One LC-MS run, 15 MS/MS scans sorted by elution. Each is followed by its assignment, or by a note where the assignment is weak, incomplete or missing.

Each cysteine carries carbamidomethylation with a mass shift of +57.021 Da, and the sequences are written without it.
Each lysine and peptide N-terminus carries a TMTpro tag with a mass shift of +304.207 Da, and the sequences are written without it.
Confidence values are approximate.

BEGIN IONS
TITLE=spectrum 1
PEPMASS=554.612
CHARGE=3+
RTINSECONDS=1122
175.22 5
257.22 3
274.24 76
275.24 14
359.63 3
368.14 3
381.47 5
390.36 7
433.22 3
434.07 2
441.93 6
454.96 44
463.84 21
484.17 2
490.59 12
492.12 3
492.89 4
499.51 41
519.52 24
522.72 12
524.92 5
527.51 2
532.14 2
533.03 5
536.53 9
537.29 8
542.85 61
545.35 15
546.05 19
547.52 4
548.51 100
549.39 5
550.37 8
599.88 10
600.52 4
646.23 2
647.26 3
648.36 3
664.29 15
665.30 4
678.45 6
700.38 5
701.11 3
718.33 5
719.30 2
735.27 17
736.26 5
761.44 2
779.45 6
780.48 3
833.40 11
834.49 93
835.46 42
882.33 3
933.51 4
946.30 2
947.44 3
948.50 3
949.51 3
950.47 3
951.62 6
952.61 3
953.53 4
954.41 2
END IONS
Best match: TSGQTFANSNSSR as its M+1 isotope
Conf.: 0.99
Other candidates: none
Elemental formula: C61[13C]7H110N20[15N]2O26 | Observed mass: 1660.814 Da (M+1 peak) | Order taken from the database: T1-Q4, N8-S9, N10-S11, S12-R13
Peak assignments: 441.93 = y8^2+; 454.96 = b6-H2O^2+; 463.84 = b6^2+; 490.59 = b7-H2O^2+; 499.51 = b7^2+; 548.51 = prec-H2O^3+; 599.88 = b9^2+; 664.29 = y6; 665.30 = y6 M+1; 678.45 = b4; 700.38 = b11^2+; 735.27 = y7 or b12-H2O^2+; 761.44 = b5-H2O; 779.45 = b5; 780.48 = b5 M+1

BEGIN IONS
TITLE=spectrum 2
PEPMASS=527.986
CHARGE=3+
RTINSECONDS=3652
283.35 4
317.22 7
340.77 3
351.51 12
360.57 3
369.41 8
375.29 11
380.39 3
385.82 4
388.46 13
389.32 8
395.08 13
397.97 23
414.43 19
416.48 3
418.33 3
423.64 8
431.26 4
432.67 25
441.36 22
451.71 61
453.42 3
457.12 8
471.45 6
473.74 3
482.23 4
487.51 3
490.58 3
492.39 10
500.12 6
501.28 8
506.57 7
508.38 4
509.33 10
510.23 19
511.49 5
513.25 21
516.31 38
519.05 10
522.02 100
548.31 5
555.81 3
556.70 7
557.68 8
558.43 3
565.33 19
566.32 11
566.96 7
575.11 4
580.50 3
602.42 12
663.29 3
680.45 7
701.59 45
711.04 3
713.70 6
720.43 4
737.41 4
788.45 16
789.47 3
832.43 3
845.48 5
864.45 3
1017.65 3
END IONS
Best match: ILAVSGGDNK
Conf.: 0.99
Other candidates: none
Elemental formula: C57[13C]14H122N14[15N]4O21 | Observed mass: 1580.936 Da | Order taken from the database: L2-A3, N9-K10
Peak assignments: 395.08 = b5^2+; 397.97 = y5^2+; 414.43 = b6-H2O^2+; 418.33 = b1; 423.64 = b6^2+; 441.36 = y6^2+; 451.71 = b7^2+; 509.33 = b8^2+; 513.25 = b2-H2O; 522.02 = prec-H2O^3+; 565.33 = y2; 602.42 = b3; 680.45 = y3; 701.59 = b4; 720.43 = y4-NH3; 737.41 = y4; 788.45 = b5; 789.47 = b5 M+1; 845.48 = b6; 1017.65 = b8

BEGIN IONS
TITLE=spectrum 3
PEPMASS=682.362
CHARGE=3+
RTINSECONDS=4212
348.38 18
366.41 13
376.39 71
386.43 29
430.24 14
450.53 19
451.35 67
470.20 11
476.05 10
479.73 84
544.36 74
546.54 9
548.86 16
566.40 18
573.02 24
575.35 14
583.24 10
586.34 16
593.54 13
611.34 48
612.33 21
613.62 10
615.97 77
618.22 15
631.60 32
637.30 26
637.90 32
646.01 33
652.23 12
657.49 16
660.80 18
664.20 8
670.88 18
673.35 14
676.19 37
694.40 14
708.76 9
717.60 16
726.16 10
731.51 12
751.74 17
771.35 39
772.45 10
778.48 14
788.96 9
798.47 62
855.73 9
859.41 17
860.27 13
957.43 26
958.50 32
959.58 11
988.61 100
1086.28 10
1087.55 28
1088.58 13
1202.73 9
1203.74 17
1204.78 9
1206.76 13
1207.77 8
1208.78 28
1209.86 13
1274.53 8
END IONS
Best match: ELALQVEGECCK as its M+1 isotope
Conf.: 0.99
Other candidates: none
Elemental formula: C74[13C]14H148N18[15N]4O28S2 | Observed mass: 2044.064 Da (M+1 peak) | Order taken from the database: E1-L4
Peak assignments: 451.35 = y1; 479.73 = b6^2+; 544.36 = b7^2+; 573.02 = b8^2+; 593.54 = y7^2+; 611.34 = y2; 612.33 = y2 M+1; 637.30 = b9^2+; 657.49 = y8^2+; 676.19 = prec-H2O^3+; 717.60 = b10^2+; 731.51 = b4; 771.35 = y3; 772.45 = y3 M+1; 859.41 = b5; 957.43 = y5; 958.50 = b6; 959.58 = b6 M+1; 1087.55 = b7; 1088.58 = b7 M+1

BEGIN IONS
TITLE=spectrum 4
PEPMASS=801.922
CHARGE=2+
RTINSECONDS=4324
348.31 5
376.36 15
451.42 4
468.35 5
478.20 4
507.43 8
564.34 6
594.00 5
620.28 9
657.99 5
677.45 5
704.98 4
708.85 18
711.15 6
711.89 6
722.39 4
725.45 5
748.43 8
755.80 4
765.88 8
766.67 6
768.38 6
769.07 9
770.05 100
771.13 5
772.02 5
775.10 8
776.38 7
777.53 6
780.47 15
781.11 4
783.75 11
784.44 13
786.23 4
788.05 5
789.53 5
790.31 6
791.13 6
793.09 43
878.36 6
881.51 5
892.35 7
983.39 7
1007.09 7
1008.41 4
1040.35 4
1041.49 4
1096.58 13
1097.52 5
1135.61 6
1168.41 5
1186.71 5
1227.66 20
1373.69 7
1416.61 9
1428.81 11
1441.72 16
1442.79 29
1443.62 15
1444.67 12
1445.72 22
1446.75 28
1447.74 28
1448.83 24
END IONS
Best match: AMGFSQGGQFLR
Conf.: 0.99
Other candidates: none
Elemental formula: C65[13C]7H112N18[15N]2O19S | Observed mass: 1601.829 Da | Order taken from the database: F4-Q6, G8-L11
Peak assignments: 348.31 = a1; 376.36 = b1; 507.43 = b2; 564.34 = b3; 620.28 = y5; 677.45 = y6; 780.47 = b5-H2O; 793.09 = prec-H2O^2+; 1096.58 = y10; 1097.52 = y10 M+1; 1227.66 = y11; 1428.81 = b11

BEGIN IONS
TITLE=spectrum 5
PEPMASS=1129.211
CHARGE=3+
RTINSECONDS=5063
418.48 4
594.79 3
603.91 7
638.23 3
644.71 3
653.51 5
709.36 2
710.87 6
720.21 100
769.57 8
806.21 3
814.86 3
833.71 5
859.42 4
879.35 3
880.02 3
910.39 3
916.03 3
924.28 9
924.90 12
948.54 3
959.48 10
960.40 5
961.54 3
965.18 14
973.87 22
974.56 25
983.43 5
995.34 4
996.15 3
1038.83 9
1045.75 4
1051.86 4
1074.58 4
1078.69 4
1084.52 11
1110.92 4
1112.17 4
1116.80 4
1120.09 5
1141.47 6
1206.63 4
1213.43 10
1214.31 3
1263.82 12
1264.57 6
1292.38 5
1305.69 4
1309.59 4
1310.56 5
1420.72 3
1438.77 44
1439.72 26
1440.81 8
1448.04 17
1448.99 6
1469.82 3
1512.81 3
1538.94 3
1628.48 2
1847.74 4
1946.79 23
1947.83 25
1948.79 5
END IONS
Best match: LYQGGCTGPACGTGYVPGRPATGPTIEEVD as its M+1 isotope
Conf.: 0.99
Other candidates: none
Elemental formula: C139[13C]7H227N37[15N]2O49S2 | Observed mass: 3384.611 Da (M+1 peak) | Order taken from the database: L1-Q3, G5-C6, P9-A10, C11-T13, G14-Y15, P17-A21, G23-I26, E27-D30
Peak assignments: 709.36 = b3; 720.21 = y14^2+; 769.57 = y15^2+; 859.42 = y8; 879.35 = y17^2+; 924.90 = b15^2+; 965.18 = b16-H2O^2+; 973.87 = b16^2+; 983.43 = b6; 1038.83 = y20^2+; 1084.52 = b7; 1120.09 = b19-H2O^2+; 1141.47 = b8; 1213.43 = b21^2+; 1263.82 = b22^2+; 1309.59 = b10; 1310.56 = y26^2+; 1420.72 = y14-H2O; 1438.77 = y14; 1439.72 = y14 M+1; 1448.04 = b26^2+; 1847.74 = b15; 1946.79 = b16; 1947.83 = b16 M+1

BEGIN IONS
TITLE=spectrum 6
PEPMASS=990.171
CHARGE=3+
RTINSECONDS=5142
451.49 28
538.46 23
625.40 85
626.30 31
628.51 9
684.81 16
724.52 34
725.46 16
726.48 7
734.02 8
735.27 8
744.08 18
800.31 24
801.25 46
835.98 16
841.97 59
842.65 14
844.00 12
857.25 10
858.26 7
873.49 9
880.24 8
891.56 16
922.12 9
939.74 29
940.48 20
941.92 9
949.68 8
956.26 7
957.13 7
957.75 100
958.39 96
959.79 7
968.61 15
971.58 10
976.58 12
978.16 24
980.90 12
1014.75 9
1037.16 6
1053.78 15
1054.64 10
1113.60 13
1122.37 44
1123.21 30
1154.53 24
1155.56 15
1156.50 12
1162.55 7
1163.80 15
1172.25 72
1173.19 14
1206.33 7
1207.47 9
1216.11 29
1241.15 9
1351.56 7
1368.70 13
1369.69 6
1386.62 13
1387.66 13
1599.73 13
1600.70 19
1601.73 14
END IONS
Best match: TAQETSTMTMNVSQVDDVVSSK as its M+2 isotope
Conf.: 0.85
Other candidates: TAQETSTMTMNVSQ(+0.98)VDDVVSSK as its M+1 isotope, probability 0.05
Elemental formula: C110[13C]14H210N28[15N]4O46S2 | Observed mass: 2967.491 Da (M+2 peak) | Order taken from the database: T1-M8, Q14-V15, D16-V18
Peak assignments for the leading candidate: 451.49 = y1; 538.46 = y2; 625.40 = y3; 626.30 = y3 M+1; 628.51 = b9^2+; 724.52 = y4; 725.46 = y4 M+1; 734.02 = y11^2+; 844.00 = b13^2+; 957.75 = b15^2+; 1053.78 = y7; 1054.64 = y7 M+1; 1122.37 = b18^2+; 1154.53 = b8; 1155.56 = b8 M+1; 1162.55 = b19-H2O^2+; 1206.33 = b20-H2O^2+; 1368.70 = b10-H2O; 1386.62 = b10; 1387.66 = b10 M+1; 1599.73 = b12

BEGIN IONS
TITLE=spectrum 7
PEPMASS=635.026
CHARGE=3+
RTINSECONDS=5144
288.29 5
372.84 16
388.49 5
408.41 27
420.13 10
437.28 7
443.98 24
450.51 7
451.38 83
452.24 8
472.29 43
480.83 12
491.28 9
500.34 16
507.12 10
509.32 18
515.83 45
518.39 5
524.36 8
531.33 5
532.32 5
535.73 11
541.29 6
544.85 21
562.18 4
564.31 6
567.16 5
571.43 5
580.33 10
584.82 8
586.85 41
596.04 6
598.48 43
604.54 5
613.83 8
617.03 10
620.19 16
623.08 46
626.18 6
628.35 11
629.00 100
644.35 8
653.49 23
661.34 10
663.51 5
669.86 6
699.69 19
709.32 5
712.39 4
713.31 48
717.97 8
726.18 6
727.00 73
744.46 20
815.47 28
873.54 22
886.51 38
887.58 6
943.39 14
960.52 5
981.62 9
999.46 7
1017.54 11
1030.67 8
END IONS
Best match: NVLLAAGSCDFK
Conf.: 0.99
Other candidates: none
Elemental formula: C72[13C]14H141N17[15N]4O24S | Observed mass: 1902.056 Da | Order taken from the database: N1-V2
Peak assignments: 372.84 = b4^2+; 408.41 = b5^2+; 437.28 = y4^2+; 443.98 = b6^2+; 451.38 = y1; 452.24 = y1 M+1; 472.29 = b7^2+; 480.83 = y5^2+; 500.34 = b2-H2O or y6-H2O^2+; 509.32 = y6^2+; 515.83 = b8^2+; 518.39 = b2; 535.73 = y7-H2O^2+; 544.85 = y7^2+; 580.33 = y8^2+ or y2-H2O; 586.85 = b9-H2O^2+; 598.48 = y2; 629.00 = prec-H2O^3+; 653.49 = b10^2+; 713.31 = y3; 727.00 = b11^2+; 744.46 = b4; 815.47 = b5; 873.54 = y4; 886.51 = b6; 887.58 = b6 M+1; 943.39 = y5-NH3 or b7; 960.52 = y5; 999.46 = y6-H2O; 1017.54 = y6; 1030.67 = b8

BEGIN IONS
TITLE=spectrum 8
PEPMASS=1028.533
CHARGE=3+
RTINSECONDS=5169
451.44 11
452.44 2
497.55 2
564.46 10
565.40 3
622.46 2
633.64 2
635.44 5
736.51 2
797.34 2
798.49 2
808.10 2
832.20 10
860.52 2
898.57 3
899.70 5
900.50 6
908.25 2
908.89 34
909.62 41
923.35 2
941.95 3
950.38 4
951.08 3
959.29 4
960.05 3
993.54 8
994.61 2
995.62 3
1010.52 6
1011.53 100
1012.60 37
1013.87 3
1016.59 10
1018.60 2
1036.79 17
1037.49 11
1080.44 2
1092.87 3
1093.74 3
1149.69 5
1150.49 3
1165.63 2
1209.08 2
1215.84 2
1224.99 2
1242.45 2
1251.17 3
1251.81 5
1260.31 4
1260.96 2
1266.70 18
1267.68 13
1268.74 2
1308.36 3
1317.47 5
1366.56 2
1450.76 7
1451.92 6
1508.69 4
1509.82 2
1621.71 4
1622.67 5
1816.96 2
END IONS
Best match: NFSSGTIPGTPGPN(+0.98)GEDGVEQTAIK as its M+1 isotope
Conf.: 0.85
Other candidates: NFSSGTIPGTPGPNGEDGVEQ(+0.98)TAIK as its M+1 isotope, probability 0.05
Elemental formula: C121[13C]14H214N30[15N]4O47 | Observed mass: 3082.577 Da (M+1 peak) | Order taken from the database: N1-T6, P8-G9, P13-N14, G15-D17, G18-V19, E20-Q21
Peak assignments for the leading candidate: 451.44 = y1; 452.44 = y1 M+1; 564.46 = y2; 565.40 = y2 M+1; 635.44 = y3; 736.51 = y4; 808.10 = b14-H2O^2+; 832.20 = y13^2+; 860.52 = y14^2+; 898.57 = b6; 908.89 = y15^2+; 993.54 = y6; 1011.53 = b7; 1012.60 = b7 M+1; 1036.79 = y18^2+ or b19-H2O^2+; 1149.69 = y8; 1150.49 = y8 M+1; 1165.63 = b9; 1260.31 = b23^2+; 1266.70 = b10; 1267.68 = b10 M+1; 1450.76 = y11; 1451.92 = y11 M+1; 1816.96 = y15

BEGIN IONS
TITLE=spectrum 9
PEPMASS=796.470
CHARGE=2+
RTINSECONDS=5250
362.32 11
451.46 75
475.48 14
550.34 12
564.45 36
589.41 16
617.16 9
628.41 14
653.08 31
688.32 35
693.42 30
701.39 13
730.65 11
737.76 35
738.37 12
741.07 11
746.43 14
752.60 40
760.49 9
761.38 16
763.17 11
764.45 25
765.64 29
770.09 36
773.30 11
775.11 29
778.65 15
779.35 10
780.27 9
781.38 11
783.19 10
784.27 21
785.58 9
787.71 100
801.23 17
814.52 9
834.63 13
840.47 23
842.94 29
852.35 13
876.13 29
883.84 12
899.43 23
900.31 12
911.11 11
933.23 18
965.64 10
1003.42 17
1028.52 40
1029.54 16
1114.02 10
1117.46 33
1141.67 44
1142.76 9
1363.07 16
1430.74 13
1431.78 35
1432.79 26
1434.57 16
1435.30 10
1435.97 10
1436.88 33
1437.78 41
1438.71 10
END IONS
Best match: GINYFEIK
Conf.: 0.99
Other candidates: none
Elemental formula: C63[13C]14H120N12[15N]4O19 | Observed mass: 1590.925 Da | Order taken from the database: none
Peak assignments: 362.32 = b1; 451.46 = y1; 475.48 = b2; 564.45 = y2; 589.41 = b3; 693.42 = y3; 752.60 = b4; 787.71 = prec-H2O^2+; 840.47 = y4; 899.43 = b5; 900.31 = b5 M+1; 1003.42 = y5; 1028.52 = b6; 1029.54 = b6 M+1; 1117.46 = y6; 1141.67 = b7; 1142.76 = b7 M+1

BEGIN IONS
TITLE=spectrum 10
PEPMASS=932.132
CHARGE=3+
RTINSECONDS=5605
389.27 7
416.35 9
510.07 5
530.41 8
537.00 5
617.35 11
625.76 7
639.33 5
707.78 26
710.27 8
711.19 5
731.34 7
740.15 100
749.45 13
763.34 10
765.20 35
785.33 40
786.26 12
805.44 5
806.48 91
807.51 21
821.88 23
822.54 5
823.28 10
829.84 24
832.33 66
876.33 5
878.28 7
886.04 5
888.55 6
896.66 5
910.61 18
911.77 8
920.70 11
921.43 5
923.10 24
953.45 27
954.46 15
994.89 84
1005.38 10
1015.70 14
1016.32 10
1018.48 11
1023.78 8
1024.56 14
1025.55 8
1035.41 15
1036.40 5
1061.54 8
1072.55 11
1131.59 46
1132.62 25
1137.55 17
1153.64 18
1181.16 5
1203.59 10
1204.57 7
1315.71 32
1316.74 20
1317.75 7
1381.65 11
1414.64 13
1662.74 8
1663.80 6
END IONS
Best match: AAEMVPDLPSPPMEAPAPASNPSGR as its M+1 isotope
Conf.: 0.99
Other candidates: none
Elemental formula: C114[13C]7H194N30[15N]2O39S2 | Observed mass: 2793.374 Da (M+1 peak) | Order taken from the database: A1-V5, P6-D7, P9-S10, P12-M13, P16-A17, P18-A19, P22-R25
Peak assignments: 416.35 = y4; 530.41 = y5; 617.35 = y6; 740.15 = y15^2+; 785.33 = y8; 786.26 = y8 M+1; 806.48 = b5; 807.51 = b5 M+1; 832.33 = y17^2+; 888.55 = y18^2+; 953.45 = y10; 954.46 = y10 M+1; 994.89 = y20^2+; 1005.38 = b17^2+; 1018.48 = b7; 1024.56 = y11; 1025.55 = y11 M+1; 1131.59 = b8; 1153.64 = y12; 1315.71 = b10; 1316.74 = b10 M+1; 1381.65 = y14; 1662.74 = y17; 1663.80 = y17 M+1

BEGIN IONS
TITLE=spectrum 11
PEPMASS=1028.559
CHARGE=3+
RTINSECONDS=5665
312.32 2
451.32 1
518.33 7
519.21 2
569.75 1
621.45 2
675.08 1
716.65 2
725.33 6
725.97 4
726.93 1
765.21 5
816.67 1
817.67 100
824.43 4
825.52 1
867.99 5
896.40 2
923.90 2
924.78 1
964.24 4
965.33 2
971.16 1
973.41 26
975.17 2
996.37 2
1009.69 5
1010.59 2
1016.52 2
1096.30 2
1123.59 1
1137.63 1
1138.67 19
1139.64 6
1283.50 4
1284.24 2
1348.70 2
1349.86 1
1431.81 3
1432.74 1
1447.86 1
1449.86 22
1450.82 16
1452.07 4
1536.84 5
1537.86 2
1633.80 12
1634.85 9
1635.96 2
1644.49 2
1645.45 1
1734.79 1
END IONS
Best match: NVPPPSIEPLTPPPQYDEVQEK as its M+1 isotope
Conf.: 0.90
Other candidates: none
Elemental formula: C128[13C]14H222N28[15N]4O43 | Observed mass: 3082.655 Da (M+1 peak) | Order taken from the database: N1-V2, P3-I7, P9-L10, P13-Y16, D17-K22
Peak assignments: 518.33 = b2; 519.21 = b2 M+1; 725.33 = b11^2+; 765.21 = b12-H2O^2+; 817.67 = y11^2+; 867.99 = y12^2+; 964.24 = y14-H2O^2+; 973.41 = y14^2+; 1009.69 = b7; 1010.59 = b7 M+1; 1016.52 = b16^2+; 1138.67 = b8; 1139.64 = b8 M+1; 1283.50 = y20^2+; 1431.81 = b11-H2O; 1432.74 = b11-H2O M+1; 1449.86 = b11; 1450.82 = b11 M+1; 1536.84 = y10; 1537.86 = y10 M+1; 1633.80 = y11; 1634.85 = y11 M+1

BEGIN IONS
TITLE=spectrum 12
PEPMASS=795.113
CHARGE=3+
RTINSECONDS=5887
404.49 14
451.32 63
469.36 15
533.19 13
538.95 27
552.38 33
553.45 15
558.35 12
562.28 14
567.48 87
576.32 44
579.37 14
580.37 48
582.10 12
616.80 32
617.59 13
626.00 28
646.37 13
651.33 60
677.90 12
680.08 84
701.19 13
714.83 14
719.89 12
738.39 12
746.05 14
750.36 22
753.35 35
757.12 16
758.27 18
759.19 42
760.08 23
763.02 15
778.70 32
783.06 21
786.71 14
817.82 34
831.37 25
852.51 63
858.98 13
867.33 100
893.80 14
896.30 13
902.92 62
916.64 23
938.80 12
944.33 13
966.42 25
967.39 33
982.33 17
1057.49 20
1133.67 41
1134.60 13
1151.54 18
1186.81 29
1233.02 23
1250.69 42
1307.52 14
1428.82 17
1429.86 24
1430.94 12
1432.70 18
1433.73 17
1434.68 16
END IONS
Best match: QFASQ(+0.98)ANVVGPWIQTK
Conf.: 0.55
Other candidates: QFASQAN(+0.98)VVGPWIQTK, probability 0.40
Observed mass: 2382.317 Da
Peak assignments for the leading candidate: 451.32 = y1; 538.95 = y6^2+; 552.38 = y2; 553.45 = y2 M+1; 562.28 = b2-H2O; 567.48 = b8-H2O^2+ or y7^2+; 576.32 = b8^2+; 580.37 = b2; 616.80 = y8^2+ or b9-H2O^2+; 626.00 = b9^2+; 651.33 = b3; 738.39 = b4; 759.19 = y11^2+; 852.51 = b13^2+; 867.33 = y13^2+ or b5; 902.92 = y14^2+; 916.64 = b14^2+; 967.39 = b15^2+; 1133.67 = y7; 1134.60 = y7 M+1; 1151.54 = b8; 1250.69 = b9; 1428.82 = y10-NH3

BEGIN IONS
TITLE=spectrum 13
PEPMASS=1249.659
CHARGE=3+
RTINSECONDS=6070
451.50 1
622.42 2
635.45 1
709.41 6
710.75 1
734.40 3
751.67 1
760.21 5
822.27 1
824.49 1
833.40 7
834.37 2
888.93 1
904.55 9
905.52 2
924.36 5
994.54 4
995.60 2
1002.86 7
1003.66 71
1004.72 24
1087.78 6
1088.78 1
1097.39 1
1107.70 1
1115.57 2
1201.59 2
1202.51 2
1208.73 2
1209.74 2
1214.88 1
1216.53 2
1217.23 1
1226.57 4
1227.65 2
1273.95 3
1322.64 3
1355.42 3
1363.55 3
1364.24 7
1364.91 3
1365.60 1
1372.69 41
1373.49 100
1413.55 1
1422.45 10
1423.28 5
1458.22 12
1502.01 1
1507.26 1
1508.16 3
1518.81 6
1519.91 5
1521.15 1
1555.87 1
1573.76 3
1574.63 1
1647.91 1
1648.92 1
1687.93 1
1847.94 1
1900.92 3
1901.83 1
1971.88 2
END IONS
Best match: SNEVVAVPTN(+0.98)GTVNNVAQEPVNTLGDISGNK
Conf.: 0.90
Other candidates: none
Elemental formula: C147[13C]14H266N40[15N]4O57 | Observed mass: 3745.955 Da | Order taken from the database: S1-V4, P8-T9, N10-V13, N14-V16, A17-E19, P20-V21, T23-L24, G25-I27, S28-K31
Peak assignments: 709.41 = y4; 734.40 = b4; 833.40 = b5; 834.37 = b5 M+1; 904.55 = b6; 905.52 = b6 M+1; 994.54 = y7; 995.60 = y7 M+1; 1003.66 = b7; 1004.72 = b7 M+1; 1087.78 = y18^2+; 1208.73 = y9; 1209.74 = y9 M+1; 1273.95 = y22^2+; 1322.64 = y10; 1372.69 = y24^2+; 1422.45 = y25^2+; 1458.22 = y26^2+; 1518.81 = y12; 1573.76 = b13; 1574.63 = b13 M+1; 1900.92 = b16; 1901.83 = b16 M+1

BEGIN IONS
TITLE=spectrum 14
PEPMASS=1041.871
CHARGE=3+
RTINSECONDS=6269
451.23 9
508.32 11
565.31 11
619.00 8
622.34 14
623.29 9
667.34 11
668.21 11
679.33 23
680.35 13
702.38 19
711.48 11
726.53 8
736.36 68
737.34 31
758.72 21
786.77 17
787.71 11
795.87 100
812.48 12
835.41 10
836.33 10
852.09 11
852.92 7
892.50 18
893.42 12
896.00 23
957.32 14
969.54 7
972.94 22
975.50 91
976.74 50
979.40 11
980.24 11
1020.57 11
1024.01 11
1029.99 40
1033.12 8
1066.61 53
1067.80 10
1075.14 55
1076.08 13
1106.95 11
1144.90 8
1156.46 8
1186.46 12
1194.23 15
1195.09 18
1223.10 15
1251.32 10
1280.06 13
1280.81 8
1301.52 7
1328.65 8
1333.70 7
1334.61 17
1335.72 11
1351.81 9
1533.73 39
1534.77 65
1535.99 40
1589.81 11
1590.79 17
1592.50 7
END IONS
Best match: ESGFSYPNFSLPAAN(+0.98)GLSSGVGGGGGK
Conf.: 0.90
Other candidates: none
Elemental formula: C126[13C]14H213N31[15N]4O45 | Observed mass: 3122.591 Da | Order taken from the database: E1-S5, P7-N8, S10-L11, P12-A14
Peak assignments: 451.23 = y1; 508.32 = y2; 565.31 = y3; 619.00 = y12^2+; 622.34 = y4; 667.34 = y13-H2O^2+ or b9^2+; 679.33 = y5; 680.35 = y5 M+1; 736.36 = y6; 737.34 = y6 M+1; 795.87 = y16^2+; 812.48 = b5; 835.41 = y7; 892.50 = y8; 893.42 = y8 M+1; 896.00 = y18^2+; 969.54 = y19^2+; 972.94 = b16^2+; 975.50 = b6; 979.40 = y9; 1020.57 = b17-H2O^2+; 1029.99 = b17^2+; 1066.61 = y10; 1067.80 = y10 M+1; 1075.14 = y21^2+; 1144.90 = b20^2+; 1156.46 = y22^2+; 1186.46 = b8; 1223.10 = b22^2+; 1280.06 = b24^2+; 1334.61 = y13-NH3; 1335.72 = y13-NH3 M+1; 1351.81 = y13; 1533.73 = b11; 1590.79 = y16

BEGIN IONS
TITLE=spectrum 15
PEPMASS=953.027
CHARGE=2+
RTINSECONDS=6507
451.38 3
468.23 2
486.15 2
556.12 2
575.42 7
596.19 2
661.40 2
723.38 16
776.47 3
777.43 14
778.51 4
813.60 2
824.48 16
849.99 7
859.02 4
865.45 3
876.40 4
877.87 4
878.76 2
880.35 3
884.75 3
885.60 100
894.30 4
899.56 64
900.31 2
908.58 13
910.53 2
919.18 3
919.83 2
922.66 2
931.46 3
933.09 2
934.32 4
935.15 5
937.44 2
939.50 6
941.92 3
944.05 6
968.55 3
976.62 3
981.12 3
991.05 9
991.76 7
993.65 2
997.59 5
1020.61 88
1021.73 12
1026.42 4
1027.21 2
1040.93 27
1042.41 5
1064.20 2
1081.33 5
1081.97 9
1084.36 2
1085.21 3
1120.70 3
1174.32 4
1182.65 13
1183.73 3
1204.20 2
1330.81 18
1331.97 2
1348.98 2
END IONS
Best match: ASFITPVPGGVGPMTVA
Conf.: 0.75
Other candidates: other, probability 0.25
Observed mass: 1904.039 Da
Peak assignments: 575.42 = y6; 723.38 = b4; 824.48 = b5; 885.60 = y10; 1020.61 = b7; 1021.73 = b7 M+1; 1182.65 = y13; 1183.73 = y13 M+1; 1330.81 = b11; 1331.97 = b11 M+1

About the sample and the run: Sample origin: Homo sapiens. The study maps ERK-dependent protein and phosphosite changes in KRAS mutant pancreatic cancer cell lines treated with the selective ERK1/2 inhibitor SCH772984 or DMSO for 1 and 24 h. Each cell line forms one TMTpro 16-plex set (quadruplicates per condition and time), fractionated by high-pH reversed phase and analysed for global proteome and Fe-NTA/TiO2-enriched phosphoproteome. Proteolysis: trypsin. Spectra from Orbitrap Fusion Lumos, fragmentation method CID. Expect fragment mass errors of up to 0.5 m/z.